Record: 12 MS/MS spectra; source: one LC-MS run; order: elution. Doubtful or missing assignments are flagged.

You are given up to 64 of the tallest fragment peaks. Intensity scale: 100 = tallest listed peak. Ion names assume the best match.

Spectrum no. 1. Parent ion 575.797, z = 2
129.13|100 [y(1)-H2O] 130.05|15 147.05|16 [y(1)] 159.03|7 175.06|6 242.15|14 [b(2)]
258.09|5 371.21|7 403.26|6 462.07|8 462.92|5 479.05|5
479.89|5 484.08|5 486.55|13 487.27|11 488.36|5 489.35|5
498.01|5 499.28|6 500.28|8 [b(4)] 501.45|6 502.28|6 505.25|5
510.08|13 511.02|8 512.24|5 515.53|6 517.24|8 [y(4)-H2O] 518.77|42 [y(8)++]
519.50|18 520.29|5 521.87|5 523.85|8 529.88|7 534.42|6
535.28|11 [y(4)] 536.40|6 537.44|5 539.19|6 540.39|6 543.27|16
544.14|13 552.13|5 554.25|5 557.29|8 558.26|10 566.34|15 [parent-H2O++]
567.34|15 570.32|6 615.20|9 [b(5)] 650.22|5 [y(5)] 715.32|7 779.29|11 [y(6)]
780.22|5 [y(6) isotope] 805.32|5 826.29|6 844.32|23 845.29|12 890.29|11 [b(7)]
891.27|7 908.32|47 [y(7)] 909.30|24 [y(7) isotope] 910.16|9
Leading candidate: IKEEDM(ox)QIK with an M+1 precursor
Probability: 0.99

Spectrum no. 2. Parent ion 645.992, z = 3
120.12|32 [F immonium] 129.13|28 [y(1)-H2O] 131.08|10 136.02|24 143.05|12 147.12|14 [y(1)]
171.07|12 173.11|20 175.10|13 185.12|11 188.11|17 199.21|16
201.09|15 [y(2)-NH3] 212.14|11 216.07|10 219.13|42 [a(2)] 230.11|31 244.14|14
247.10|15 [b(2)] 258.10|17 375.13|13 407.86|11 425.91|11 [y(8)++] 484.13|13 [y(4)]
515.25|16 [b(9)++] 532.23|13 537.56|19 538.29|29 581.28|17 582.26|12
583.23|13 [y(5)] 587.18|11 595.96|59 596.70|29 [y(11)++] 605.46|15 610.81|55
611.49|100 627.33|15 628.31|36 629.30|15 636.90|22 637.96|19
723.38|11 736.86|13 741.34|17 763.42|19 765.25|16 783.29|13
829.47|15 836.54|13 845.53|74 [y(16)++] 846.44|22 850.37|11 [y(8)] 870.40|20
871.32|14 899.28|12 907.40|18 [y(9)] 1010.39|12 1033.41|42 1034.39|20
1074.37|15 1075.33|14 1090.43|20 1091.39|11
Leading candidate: FVASSHDE(cam)VGPGIVHEAK
Probability: 0.15
Not ruled out: FVASSH(cam)DEVGPGIVHEAK (confidence 0.10); FVASSHD(cam)EVGPGIVHEAK (confidence 0.10)

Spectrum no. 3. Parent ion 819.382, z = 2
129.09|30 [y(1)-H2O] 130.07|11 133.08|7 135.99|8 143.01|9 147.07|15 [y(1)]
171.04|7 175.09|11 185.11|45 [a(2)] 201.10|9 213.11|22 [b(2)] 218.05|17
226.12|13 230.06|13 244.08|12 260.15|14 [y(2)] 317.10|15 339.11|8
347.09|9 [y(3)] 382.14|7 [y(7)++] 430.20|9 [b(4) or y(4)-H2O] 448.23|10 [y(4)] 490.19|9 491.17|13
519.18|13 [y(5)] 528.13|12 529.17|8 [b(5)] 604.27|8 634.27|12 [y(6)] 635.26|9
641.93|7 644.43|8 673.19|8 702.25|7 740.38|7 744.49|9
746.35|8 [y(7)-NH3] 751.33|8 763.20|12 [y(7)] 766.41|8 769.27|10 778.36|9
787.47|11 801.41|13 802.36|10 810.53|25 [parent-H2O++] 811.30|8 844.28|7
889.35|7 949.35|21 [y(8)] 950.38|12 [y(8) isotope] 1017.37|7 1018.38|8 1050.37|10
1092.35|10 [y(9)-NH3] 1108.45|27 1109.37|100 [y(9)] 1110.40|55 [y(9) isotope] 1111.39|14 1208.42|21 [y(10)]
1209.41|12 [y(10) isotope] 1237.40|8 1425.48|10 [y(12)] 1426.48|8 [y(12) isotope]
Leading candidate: IVGC(cam)VC(cam)E(cam)EDATSIK
Probability: 0.40
Not ruled out: IVGC(cam)VC(cam)EE(cam)DATSIK (confidence 0.30)

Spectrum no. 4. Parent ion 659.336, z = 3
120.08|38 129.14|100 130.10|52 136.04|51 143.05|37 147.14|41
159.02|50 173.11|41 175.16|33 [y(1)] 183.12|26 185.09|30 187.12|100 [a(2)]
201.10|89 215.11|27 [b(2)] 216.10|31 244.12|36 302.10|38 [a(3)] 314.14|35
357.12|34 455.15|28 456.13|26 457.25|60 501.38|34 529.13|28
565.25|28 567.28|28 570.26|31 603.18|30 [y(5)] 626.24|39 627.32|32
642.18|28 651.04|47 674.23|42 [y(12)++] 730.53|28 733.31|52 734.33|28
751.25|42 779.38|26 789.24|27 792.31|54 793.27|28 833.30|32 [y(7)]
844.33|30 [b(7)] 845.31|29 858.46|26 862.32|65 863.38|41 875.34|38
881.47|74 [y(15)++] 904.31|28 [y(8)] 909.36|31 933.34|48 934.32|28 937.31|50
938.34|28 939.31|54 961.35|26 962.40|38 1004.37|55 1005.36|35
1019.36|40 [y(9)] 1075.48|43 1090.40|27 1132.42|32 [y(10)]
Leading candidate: TLDE(cam)ISKLDADDESLVR
Probability: 0.30
Not ruled out: TLD(cam)EISKLDADDESLVR (confidence 0.30); (cam)-TLDEISKLDADDESLVR (confidence 0.10)

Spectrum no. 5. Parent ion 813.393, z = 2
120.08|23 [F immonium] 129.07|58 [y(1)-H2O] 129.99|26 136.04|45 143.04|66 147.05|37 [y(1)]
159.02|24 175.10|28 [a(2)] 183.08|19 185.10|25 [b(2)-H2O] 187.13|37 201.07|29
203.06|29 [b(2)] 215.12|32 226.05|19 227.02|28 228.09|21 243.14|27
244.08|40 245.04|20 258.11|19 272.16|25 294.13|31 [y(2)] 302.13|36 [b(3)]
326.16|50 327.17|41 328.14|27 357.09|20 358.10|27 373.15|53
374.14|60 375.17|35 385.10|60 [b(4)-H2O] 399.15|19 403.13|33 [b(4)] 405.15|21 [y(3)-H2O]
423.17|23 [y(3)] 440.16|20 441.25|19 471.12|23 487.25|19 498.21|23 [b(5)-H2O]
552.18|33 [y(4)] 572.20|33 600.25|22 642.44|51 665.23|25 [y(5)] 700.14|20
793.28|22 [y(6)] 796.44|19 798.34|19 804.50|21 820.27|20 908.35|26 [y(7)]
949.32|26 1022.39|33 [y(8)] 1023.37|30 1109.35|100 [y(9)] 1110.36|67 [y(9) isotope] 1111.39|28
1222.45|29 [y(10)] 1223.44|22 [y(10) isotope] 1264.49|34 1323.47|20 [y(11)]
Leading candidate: SDVTLSNDQLEEFK with an M+1 precursor
Probability: 0.99

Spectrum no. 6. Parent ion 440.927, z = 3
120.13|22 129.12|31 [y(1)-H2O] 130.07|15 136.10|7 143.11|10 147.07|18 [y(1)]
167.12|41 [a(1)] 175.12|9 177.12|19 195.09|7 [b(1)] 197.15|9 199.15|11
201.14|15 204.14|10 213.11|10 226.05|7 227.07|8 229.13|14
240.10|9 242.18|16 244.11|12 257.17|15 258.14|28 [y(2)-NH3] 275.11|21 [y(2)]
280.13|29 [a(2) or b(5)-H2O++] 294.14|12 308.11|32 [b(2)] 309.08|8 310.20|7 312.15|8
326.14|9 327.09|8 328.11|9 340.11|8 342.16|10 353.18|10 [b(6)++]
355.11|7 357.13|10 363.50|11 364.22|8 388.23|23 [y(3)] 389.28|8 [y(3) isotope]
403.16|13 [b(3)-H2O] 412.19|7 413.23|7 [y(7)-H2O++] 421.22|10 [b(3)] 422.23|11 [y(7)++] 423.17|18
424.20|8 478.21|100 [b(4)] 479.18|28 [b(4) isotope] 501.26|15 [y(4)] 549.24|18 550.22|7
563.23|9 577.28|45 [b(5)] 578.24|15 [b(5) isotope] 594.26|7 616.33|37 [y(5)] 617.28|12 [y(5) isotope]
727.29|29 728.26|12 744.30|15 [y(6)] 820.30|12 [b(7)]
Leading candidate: (cam)-HLLGVQDLLQK
Probability: 0.40
Not ruled out: H(cam)LLGVQDLLQK (confidence 0.35)

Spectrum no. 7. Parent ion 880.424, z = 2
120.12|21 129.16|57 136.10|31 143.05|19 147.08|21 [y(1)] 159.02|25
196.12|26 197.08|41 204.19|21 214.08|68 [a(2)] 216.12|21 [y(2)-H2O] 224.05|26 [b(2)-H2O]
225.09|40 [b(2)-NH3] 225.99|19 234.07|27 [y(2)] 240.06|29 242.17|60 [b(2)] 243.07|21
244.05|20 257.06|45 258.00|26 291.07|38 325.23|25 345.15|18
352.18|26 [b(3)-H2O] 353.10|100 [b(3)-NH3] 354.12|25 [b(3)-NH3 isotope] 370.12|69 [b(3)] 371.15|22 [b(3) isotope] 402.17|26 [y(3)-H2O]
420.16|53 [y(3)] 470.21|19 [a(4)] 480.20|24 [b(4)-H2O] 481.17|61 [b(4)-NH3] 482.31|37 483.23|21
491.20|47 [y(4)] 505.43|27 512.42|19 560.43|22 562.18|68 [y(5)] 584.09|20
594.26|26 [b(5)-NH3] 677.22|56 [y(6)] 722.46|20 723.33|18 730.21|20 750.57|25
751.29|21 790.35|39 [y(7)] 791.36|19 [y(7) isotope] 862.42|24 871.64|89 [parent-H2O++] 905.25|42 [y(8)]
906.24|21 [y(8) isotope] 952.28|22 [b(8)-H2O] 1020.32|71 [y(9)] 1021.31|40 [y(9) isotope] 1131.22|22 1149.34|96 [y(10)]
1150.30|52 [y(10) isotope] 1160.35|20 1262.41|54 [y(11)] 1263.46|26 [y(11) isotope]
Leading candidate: QLQQLEDDLDAAE(cam)SK
Probability: 0.75

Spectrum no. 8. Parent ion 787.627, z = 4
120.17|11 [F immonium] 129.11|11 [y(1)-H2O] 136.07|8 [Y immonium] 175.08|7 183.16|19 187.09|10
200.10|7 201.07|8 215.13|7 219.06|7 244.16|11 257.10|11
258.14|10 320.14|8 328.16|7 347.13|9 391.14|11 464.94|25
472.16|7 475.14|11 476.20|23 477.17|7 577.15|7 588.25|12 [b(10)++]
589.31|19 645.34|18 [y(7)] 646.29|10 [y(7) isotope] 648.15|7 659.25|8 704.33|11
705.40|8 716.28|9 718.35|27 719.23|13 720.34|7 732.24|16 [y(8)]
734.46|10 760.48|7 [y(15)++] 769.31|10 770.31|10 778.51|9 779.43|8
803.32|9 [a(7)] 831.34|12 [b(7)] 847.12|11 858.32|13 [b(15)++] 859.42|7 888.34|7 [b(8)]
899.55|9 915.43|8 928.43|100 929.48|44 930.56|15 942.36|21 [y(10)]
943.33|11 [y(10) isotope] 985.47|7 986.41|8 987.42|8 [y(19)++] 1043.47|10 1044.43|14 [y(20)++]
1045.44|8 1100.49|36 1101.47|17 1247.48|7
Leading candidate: YAVHVTC(cam)GD(cam)DDIPKSPFM(ox)VPISPAGDASK
Probability: 0.15
Not ruled out: YAVH(cam)VTC(cam)GDDDIPKSPFM(ox)VPISPAGDASK (confidence 0.10); YAVHVTC(cam)GDD(cam)DIPKSPFM(ox)VPISPAGDASK (confidence 0.05)

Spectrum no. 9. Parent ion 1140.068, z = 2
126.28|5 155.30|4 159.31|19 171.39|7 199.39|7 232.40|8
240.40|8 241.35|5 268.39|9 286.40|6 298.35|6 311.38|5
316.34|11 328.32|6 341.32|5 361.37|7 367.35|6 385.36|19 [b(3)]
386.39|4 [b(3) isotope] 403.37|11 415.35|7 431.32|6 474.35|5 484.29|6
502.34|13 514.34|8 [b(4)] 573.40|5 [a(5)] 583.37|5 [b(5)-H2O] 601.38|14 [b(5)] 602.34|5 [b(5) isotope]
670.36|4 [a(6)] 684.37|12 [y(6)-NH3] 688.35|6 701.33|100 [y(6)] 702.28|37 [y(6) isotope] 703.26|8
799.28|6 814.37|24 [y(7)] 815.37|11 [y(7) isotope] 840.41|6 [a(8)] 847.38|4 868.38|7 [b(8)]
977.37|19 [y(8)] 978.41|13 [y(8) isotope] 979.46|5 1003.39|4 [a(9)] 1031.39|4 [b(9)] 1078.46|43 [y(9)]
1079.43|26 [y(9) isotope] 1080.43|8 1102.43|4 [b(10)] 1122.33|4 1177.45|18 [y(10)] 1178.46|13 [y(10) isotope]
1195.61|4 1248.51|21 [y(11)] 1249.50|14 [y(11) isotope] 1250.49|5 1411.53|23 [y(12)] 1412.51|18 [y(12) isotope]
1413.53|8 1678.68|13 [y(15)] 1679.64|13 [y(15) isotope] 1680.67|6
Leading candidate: VVE(cam)ESPGIYAVTYIPNEEGR
Probability: 0.40
Not ruled out: (cam)-VVEESPGIYAVTYIPNEEGR (confidence 0.25); VVEE(cam)SPGIYAVTYIPNEEGR (confidence 0.10)

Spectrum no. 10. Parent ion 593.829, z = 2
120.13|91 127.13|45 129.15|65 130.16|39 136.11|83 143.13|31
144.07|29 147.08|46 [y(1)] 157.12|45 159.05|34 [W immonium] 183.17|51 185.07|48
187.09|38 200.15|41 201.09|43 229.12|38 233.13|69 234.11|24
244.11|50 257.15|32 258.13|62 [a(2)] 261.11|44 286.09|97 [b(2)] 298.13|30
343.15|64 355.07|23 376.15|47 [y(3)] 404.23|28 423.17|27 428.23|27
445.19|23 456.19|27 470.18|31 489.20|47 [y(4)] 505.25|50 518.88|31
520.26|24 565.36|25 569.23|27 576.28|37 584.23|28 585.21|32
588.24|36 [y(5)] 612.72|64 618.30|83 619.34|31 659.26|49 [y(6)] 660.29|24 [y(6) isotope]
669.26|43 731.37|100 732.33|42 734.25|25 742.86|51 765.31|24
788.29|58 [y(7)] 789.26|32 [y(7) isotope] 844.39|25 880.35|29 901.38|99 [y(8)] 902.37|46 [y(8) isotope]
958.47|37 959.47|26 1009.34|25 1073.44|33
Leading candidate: VWIEAVLGD(cam)K
Probability: 0.70

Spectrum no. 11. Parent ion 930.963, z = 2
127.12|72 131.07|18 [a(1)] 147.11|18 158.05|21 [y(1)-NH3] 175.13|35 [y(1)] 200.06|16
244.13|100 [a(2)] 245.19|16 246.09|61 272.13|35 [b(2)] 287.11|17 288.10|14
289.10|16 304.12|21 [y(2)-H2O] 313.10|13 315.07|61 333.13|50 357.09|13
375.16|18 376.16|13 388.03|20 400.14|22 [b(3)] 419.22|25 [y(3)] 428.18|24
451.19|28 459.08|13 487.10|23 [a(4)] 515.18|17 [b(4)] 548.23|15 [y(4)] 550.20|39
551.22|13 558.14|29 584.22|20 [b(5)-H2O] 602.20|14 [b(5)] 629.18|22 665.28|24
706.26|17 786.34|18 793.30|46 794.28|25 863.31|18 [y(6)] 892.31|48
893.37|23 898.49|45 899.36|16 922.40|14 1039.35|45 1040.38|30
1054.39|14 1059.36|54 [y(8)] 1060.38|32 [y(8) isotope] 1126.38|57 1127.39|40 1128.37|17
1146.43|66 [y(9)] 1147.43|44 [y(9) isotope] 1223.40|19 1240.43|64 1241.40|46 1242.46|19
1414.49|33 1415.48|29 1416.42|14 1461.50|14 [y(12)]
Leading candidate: (cam)-TIQDSISPVWEEPFR
Probability: 0.70

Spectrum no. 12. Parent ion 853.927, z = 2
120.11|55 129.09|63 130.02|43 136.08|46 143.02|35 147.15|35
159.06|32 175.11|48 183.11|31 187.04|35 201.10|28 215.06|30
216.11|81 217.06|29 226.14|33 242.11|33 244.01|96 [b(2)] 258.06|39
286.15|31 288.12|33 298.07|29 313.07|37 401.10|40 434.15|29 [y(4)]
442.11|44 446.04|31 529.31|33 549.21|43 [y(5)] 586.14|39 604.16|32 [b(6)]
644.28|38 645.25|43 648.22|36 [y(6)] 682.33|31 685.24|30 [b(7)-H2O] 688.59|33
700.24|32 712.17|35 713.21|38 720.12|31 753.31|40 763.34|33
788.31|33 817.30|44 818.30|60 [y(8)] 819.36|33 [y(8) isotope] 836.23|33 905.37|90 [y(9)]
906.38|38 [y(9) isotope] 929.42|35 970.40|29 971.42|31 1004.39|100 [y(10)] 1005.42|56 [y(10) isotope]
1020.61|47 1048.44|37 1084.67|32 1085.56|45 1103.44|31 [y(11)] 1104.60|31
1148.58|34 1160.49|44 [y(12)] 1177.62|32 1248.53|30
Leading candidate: D(cam)ASESGVVSGLVDSISK
Probability: 0.45
Not ruled out: (cam)-DASESGVVSGLVDSISK (confidence 0.20)

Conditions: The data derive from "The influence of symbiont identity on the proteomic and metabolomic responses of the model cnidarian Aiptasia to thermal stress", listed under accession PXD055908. Species sampled: Exaiptasia diaphana. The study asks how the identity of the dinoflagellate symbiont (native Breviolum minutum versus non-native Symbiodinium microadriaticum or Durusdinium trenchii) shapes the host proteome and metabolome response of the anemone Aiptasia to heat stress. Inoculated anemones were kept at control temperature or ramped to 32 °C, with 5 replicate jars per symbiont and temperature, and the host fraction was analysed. Experimental condition: material: host tissue fraction (symbionts removed). The sample was digested using trypsin. Acquisition: HCD on Orbitrap Fusion Lumos. Low-resolution MS/MS; allow 0.5 m/z on fragment masses.